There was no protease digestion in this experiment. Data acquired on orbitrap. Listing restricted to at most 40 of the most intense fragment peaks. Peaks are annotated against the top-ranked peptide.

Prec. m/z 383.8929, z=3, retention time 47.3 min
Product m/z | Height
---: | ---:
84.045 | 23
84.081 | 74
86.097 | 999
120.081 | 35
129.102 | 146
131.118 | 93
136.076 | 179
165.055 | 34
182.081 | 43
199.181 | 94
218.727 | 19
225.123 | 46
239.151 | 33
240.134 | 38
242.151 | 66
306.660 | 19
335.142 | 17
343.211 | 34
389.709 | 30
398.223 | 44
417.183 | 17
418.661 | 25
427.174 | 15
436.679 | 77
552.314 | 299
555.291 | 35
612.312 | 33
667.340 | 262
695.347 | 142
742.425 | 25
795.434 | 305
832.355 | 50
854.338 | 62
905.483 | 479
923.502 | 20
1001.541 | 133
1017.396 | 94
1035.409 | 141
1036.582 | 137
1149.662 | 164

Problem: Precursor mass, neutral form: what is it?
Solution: From (m/z − 1.00728) × 3 we get 1148.657 Da.

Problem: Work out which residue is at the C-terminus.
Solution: That is tyrosine (Y).

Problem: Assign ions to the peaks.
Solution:
182.081 y1 +Y
552.314 y4 +TRL
667.340 y5 +D
795.434 y6 +K
398.223 y6^2
923.502 y7 +Q
1036.582 y8 +L
389.709 y6-NH3^2
905.483 y7-H2O
199.181 a2
1149.662 parent
242.151 internal LQ
84.045 imm Q-NH3
84.081 imm K-NH3
86.097 imm L/I
136.076 imm Y

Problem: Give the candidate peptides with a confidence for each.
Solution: ILQKDTRLY (prob. 99%)

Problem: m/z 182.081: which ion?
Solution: The annotation at m/z 182.081 is y1, which stands for the last residue (Y), charge 1+.